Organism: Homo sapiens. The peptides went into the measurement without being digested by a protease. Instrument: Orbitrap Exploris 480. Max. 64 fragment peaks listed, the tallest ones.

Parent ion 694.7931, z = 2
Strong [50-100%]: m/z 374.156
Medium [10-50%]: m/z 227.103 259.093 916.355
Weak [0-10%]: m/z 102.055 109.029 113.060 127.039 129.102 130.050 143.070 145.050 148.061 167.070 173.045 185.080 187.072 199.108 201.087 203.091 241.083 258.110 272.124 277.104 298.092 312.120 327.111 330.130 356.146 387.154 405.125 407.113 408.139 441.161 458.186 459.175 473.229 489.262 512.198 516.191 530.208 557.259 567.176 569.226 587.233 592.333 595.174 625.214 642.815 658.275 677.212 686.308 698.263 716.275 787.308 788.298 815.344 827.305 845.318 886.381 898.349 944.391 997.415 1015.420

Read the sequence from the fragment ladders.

The neutral mass is 1387.572 Da for the 2+ precursor at m/z 694.7931.

The y-ion series, read from the C-terminus, with a start of 19.018 (water plus a proton):
y1 148.061: +129.043 = E
y2 277.104: +129.043 = E
y3 374.156: +97.052 = P
y4 473.229: +99.073 = V
MH+ - last y ion: 915.35 = an open gap

The b ions, taken from the N-terminus, build up from a proton (1.007):
b2 259.093: +258.086 = tentatively E + E
b3 330.130: +71.037 = A
b4 459.175: +129.045 = E
b5 530.208: +71.033 = A
b6 587.233: +57.025 = G
b7 716.275: +129.042 = E
b8 845.318: +129.043 = E
b9 916.355: +71.037 = A
b10 1015.420: +99.065 = V
Last b ion to whole peptide (MH+, less water): 355.15 = an open gap

The steps fix <gap 258.086>AEAGEEAVPEE, where a mass stands for residues that they leave open.

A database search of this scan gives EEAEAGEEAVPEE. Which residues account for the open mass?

258.086: EE, 258.085 by calculation
The peptide's calculated mass is 1387.563 Da.

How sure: secure
Fragment ions:
- y1, 148.061
- y2, 277.104
- y3, 374.156
- y4, 473.229
- b2, 259.093
- b3, 330.130
- b4, 459.175
- b5, 530.208
- b6, 587.233
- b7, 716.275
- b8, 845.318
- b9, 916.355
- b10, 1015.420
- y1-18, 130.050
- y3-18, 356.146
- b2-18, 241.083
- b3-18, 312.120
- b4-18, 441.161
- b5-18, 512.198
- b6-18, 569.226
- b7-18, 698.263
- b8-18, 827.305
- b9-18, 898.349
- b10-18, 997.415
- a1, 102.055
- internal GE, 187.072
- internal PE-28, 199.108
- internal EA, 201.087
- internal PE, 227.103
- internal EAG, 258.110
- internal AEA, 272.124
- internal EAGE, 387.154